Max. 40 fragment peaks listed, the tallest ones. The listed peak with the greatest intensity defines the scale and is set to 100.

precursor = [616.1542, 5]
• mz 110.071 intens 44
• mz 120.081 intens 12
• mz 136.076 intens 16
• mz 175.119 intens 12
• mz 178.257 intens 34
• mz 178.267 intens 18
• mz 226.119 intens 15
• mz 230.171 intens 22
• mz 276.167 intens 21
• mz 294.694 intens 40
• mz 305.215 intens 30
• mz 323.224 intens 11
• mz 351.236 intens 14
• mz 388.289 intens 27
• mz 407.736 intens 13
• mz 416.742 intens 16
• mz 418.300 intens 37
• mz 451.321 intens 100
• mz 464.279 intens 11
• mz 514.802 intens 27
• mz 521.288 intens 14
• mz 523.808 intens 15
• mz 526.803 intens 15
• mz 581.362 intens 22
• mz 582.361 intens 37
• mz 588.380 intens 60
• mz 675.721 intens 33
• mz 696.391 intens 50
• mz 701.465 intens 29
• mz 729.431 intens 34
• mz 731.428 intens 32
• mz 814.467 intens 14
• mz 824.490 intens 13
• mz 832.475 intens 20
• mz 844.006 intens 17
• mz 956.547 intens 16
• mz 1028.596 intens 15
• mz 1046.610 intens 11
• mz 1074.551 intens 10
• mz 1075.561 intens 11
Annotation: 451.321 [y1 +K[+304.2071]], 582.361 [y2 +M], 729.431 [y3 +F], 675.721 [y12+++], 824.490 [b4], 526.803 [b6++ +ID], 832.475 [b16+++], 110.071 [Imm-H], 120.081 [Imm-F], 136.076 [Imm-Y], 305.215 [whole tag]
Call: LYDK[+304.2071]IDPEK[+304.2071]LSVNSHFMK[+304.2071]
P(correct): 80%
Neutral mass: 3075.735 Da

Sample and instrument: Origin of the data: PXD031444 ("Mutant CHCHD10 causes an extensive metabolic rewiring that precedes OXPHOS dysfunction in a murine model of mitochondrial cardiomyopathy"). Species: Mus musculus. Experimental condition: material: heart. Proteins were proteolysed with trypsin. Instrument = Orbitrap Fusion Lumos; fragmentation = HCD.